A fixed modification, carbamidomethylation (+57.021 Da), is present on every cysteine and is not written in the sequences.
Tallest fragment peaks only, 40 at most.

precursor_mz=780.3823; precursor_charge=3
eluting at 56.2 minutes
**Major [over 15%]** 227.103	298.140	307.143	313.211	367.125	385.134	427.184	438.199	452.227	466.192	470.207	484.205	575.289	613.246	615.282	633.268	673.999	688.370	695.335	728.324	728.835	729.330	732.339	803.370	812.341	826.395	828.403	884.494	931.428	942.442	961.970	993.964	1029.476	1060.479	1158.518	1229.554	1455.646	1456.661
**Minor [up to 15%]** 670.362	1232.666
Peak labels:
452.227 y3
615.282 y4
729.330 y5
828.403 y6
942.442 y7
1029.476 y8
1158.518 y9
1229.554 y10
1455.646 y12
728.324 y12(2+)
826.395 y14(2+)
575.289 b5
688.370 b6
884.494 b8
670.362 b6-H2O
227.103 internal PE
298.140 internal PEA
427.184 internal PEAE
1456.661 y12 M+1
Proposed sequence: KESMVIPVPEAESNVNYYNR (0.99)
Molecular formula: C102H159N27O34S
Calculated mass: 2338.1263 Da
Precursor error: -0.5 ppm
Explained intensity: 53%
Bond coverage: 11 of 19
From protein: Enhancer of polycomb homolog 2 (EPC2, Q52LR7)
Location: 69-88
Organism: Homo sapiens
Measured neutral mass: 2338.125 Da

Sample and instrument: Species of origin: Homo sapiens. Experimental condition: strain: U2OS; treatment: hydroxyurea; time: 24 h; extract: His10-SUMO-2 conjugate purification (denaturing). Digestion: trypsin. These are HCD spectra.